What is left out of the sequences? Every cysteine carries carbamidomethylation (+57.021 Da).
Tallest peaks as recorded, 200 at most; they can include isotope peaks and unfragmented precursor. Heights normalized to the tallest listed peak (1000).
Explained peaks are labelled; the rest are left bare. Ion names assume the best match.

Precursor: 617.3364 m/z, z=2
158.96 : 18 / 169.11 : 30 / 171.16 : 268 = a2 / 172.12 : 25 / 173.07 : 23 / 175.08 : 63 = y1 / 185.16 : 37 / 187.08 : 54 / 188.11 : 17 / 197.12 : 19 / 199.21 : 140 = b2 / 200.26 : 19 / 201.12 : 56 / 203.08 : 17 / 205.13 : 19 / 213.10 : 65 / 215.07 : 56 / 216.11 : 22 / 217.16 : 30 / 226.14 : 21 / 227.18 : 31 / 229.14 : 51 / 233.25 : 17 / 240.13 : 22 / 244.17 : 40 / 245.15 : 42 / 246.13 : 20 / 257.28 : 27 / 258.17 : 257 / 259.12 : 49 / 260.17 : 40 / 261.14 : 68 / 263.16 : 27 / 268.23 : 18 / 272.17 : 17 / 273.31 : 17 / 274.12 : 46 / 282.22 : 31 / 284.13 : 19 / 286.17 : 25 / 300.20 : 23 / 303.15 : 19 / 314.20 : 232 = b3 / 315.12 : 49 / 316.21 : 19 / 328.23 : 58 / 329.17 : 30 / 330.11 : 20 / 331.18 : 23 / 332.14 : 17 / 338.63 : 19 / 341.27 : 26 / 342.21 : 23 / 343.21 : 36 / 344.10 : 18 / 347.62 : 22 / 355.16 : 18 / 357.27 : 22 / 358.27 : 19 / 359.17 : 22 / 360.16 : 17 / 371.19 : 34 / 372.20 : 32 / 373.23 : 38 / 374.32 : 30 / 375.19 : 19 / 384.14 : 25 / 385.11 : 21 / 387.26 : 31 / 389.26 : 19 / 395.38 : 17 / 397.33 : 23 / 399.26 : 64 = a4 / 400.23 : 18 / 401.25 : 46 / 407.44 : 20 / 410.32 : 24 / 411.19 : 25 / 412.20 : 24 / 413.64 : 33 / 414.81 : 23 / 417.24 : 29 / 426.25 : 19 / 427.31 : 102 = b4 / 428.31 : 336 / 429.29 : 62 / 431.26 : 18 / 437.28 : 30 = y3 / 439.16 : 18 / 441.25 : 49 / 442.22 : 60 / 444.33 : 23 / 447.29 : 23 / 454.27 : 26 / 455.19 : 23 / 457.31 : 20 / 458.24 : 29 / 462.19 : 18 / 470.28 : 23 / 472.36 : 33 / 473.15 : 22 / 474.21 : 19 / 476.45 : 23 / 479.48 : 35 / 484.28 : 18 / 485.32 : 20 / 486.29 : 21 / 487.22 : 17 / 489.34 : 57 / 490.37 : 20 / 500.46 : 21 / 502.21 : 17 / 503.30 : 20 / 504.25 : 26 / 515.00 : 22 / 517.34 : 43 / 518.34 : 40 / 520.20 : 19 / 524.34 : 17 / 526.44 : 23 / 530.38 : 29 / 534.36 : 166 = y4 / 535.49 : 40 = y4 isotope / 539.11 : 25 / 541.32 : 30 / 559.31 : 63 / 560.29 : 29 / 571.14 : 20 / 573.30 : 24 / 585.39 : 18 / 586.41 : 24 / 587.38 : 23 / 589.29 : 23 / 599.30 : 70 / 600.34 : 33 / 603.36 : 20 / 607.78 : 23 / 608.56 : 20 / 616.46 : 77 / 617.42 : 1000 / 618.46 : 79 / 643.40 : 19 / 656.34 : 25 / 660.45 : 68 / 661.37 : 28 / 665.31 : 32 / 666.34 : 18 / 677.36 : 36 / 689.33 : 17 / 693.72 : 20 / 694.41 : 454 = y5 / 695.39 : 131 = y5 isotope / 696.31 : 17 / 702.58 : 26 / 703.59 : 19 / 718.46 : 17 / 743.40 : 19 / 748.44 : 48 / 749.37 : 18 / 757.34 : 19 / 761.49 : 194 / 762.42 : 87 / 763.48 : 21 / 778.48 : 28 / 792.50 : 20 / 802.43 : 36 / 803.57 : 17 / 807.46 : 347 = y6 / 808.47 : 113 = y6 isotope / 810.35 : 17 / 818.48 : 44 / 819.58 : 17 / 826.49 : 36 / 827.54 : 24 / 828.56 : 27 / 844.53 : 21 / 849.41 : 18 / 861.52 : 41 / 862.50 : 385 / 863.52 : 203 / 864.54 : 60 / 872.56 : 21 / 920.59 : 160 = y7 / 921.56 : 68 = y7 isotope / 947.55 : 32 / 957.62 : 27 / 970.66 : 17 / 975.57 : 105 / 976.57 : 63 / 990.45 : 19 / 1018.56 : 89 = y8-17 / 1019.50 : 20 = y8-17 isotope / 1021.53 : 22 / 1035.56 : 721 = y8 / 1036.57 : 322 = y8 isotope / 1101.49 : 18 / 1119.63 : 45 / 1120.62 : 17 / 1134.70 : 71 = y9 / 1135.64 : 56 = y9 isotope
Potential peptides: {"VVDLICPYVR": "near certain, 99%"}
Modified residues: only the fixed ones
Elemental formula: C56H92N14O15S
Mass error: -0.4 ppm
Order taken from the database: Y8-V9

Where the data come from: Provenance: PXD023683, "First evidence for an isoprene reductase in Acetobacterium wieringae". Sample details: organism: enrichment culture (Acetobacterium wieringae and Comamonas sp.); material: cells; medium: H2/bicarbonate minimal medium; treatment: isoprene; time: 10 days. Cleavage enzyme: trypsin. Mass spectrometer: Orbitrap Fusion Lumos. Fragmentation method: HCD. Fragment m/z values are accurate only to about 0.5.